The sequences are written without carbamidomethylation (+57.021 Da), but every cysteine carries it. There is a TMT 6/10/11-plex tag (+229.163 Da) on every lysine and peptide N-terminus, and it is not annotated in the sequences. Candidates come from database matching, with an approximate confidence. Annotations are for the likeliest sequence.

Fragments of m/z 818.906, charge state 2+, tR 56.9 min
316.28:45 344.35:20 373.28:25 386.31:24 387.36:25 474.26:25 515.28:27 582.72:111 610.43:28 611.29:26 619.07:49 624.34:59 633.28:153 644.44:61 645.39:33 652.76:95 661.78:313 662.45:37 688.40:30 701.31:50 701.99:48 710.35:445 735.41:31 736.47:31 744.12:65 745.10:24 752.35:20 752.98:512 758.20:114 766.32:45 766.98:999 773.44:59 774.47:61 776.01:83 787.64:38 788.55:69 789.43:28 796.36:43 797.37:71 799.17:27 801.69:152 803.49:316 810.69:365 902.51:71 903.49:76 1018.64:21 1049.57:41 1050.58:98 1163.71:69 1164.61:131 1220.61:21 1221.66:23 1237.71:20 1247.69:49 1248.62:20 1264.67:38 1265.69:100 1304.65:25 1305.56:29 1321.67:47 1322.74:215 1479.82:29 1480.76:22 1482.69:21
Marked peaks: 316.28 y3 | 373.28 y4 | 386.31 b1 | 474.26 y5 | 515.28 b2 | 582.72 b7++ | 633.28 b8++ | 644.44 b3 | 645.39 b3 isotope | 661.78 b9++ | 735.41 y7 | 773.44 b4 | 902.51 b5 | 1049.57 b6 | 1163.71 b7 | 1247.69 b8-NH3 | 1248.62 b8-NH3 isotope | 1264.67 b8 | 1304.65 b9-NH3 | 1321.67 b9
Plausible peptides:
- REEEEFNTGPLS	firm
Elemental formula: C67[13C]4H110N17[15N]O26; Theoretical neutral mass: 1635.7943 Da; Bonds covered: 9 of 11; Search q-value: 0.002; Organism: Homo sapiens; Observed mass: 1635.797 Da; Order not fixed by the main ion series: P10-S12

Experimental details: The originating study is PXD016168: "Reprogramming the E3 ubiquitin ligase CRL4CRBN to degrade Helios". The analysed material came from Homo sapiens. The sample: run type: fraction series; strain: Jurkat; material: cells; health: T-cell acute lymphoblastic leukemia cell line; time: 4 hours; tmt channels: vehicle (DMSO) x3, ALV1 1 µM, ALV2 1 µM; fraction: 21. The proteins had been digested by trypsin. MS instrument: Orbitrap Fusion Lumos | fragmentation: CID. Fragment m/z values are accurate only to about 0.5.